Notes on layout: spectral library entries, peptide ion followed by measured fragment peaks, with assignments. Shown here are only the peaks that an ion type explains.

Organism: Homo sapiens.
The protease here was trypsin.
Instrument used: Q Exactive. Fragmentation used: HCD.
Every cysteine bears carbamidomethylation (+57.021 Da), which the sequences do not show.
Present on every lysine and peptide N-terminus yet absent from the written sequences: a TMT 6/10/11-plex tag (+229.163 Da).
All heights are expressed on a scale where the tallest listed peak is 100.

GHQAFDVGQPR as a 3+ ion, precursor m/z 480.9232
-----
120.081 22 "immonium F"
158.092 7 "y1-NH3"
175.119 14 "y1"
186.088 3 "internal GQ"
187.108 6 "internal DV-CO"
212.629 17 "b2^2"
215.103 4 "internal DV"
230.170 18 "tag ion"
235.108 2 "internal FD-CO"
255.145 44 "y2-NH3"
259.197 5 "a1"
263.103 6 "internal FD"
267.652 1 "b3-H2O^2"
268.144 3 "b3-NH3^2"
272.172 15 "y2"
276.658 67 "b3^2"
285.156 1 "internal VGQ"
287.192 23 "b1"
303.664 7 "b4-NH3^2"
312.177 20 "b4^2"
334.140 3 "internal AFD"
396.256 36 "a2"
400.231 1 "y3"
424.250 100 "b2"
434.712 11 "b6-NH3^2"
443.224 7 "b6^2"
457.252 35 "y4"
524.314 3 "a3"
552.309 14 "b3"
556.320 58 "y5"
595.351 1 "a4"
623.347 5 "b4"
671.348 37 "y6"
818.416 23 "y7"
885.442 2 "b6"
889.452 10 "y8"
-----
Probability: 0.99

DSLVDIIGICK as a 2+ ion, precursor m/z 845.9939
-----
201.124 3 "internal SL"
230.170 62 "tag ion"
345.197 23 "b1"
376.276 21 "y1"
404.234 10 "a2"
414.218 2 "b2-H2O"
432.229 24 "b2"
517.318 14 "a3"
524.307 2 "y7^2"
527.302 2 "b3-H2O"
536.307 28 "y2"
545.313 26 "b3"
616.389 6 "a4"
644.384 24 "b4"
649.391 9 "y3"
706.413 45 "y4"
741.391 7 "b5-H2O"
759.409 100 "b5"
819.496 25 "y5"
836.984 2 "precursor-H2O^2"
872.492 31 "b6"
932.578 21 "y6"
957.583 3 "a7"
985.582 12 "b7"
1042.599 19 "b8"
1047.607 16 "y7"
1146.673 7 "y8"
1155.682 8 "b9"
1346.789 6 "y10"
-----
Probability: 0.99

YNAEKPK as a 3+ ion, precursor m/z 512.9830
-----
136.076 9 "immonium Y"
230.170 100 "tag ion"
365.239 11 "a1"
376.276 31 "y1"
393.234 12 "b1"
415.797 10 "y3^2"
455.316 3 "y2-H2O"
473.329 59 "y2"
480.318 4 "y4^2"
507.276 11 "b2"
507.309 3 "precursor-NH3^3"
515.838 11 "y5^2"
532.810 11 "b5^2"
564.349 4 "y6-NH3^2"
572.859 19 "y6^2"
578.313 7 "b3"
679.362 4 "a4"
707.356 16 "b4"
-----
Probability: 0.99